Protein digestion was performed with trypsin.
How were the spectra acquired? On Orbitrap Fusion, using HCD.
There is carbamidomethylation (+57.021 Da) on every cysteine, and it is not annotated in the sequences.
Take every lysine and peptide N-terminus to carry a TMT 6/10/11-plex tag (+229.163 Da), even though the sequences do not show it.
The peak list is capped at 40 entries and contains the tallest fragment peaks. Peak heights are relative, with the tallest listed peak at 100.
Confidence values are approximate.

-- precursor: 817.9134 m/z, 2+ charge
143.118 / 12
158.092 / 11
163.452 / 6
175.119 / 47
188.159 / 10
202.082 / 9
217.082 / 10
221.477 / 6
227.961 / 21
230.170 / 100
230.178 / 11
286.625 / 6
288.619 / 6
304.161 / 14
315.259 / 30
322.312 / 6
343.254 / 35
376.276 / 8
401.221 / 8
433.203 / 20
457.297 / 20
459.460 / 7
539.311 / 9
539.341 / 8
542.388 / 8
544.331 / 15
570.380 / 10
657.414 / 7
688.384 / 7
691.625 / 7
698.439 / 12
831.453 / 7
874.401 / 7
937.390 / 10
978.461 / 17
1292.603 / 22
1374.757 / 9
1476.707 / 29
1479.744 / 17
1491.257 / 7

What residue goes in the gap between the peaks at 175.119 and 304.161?
Gap of 129.042 observed, consistent with residue mass 129.043 for glutamate (E).

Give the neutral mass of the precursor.
1633.812 Da [(m/z − 1.00728) × 2].

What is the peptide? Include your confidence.
LNLQSSSGADEER 0.99

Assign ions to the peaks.
158.092 y1-NH3, 175.119 y1, 230.170 whole tag, 304.161 y2, 315.259 a1, 343.254 b1, 433.203 y3, 457.297 b2, 542.388 a3, 570.380 b3, 698.439 b4, 937.390 y9

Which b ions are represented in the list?
b1, b2, b3 and b4.

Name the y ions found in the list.
y1, y2, y3 and y9.